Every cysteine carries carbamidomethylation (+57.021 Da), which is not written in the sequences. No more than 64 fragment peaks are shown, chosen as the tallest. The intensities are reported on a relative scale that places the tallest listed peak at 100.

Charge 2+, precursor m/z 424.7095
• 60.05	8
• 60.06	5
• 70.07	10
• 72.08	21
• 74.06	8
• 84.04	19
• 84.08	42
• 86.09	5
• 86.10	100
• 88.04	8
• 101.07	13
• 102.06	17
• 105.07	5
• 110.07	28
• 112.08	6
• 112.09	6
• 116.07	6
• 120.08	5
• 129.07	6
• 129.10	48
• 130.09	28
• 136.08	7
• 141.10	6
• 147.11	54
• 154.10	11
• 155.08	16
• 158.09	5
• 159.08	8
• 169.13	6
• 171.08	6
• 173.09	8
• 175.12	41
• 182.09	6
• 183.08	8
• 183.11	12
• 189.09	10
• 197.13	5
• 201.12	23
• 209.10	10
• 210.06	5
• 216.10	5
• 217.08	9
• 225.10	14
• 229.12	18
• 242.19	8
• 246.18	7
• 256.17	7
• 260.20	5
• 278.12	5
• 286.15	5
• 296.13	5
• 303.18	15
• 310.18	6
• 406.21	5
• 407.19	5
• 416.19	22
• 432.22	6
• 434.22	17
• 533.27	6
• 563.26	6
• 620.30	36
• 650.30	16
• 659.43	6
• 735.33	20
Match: LDSTEQR (confident)
Calculated mass: 847.4036 Da
Bonds covered: 6 of 6
From protein: Rootletin-like coiled-coil domain-containing protein (lfi-1, A0A5E4LWV7)
Residues: 1580-1586
Taxon: Caenorhabditis elegans
Measured neutral mass: 847.404 Da
Labelled peaks: 60.05 imm S, 74.06 imm T, 84.04 imm E-H2O, 86.10 imm L/I, 88.04 imm D, 101.07 imm Q, 102.06 imm E, 112.09 imm R-NH3, 158.09 y1-NH3, 175.12 y1, 201.12 a2, 229.12 b2, 286.15 y2-NH3, 303.18 y2, 416.19 precursor-NH3²⁺, 432.22 y3, 533.27 y4, 620.30 y5, 735.33 y6

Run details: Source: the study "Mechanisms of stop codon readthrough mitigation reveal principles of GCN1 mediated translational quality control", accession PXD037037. Species listed for the study: Caenorhabditis elegans and Homo sapiens. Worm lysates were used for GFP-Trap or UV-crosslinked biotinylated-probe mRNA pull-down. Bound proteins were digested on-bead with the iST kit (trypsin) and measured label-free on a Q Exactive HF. Digestion: trypsin. MS instrument: Q Exactive HF | fragmentation: HCD.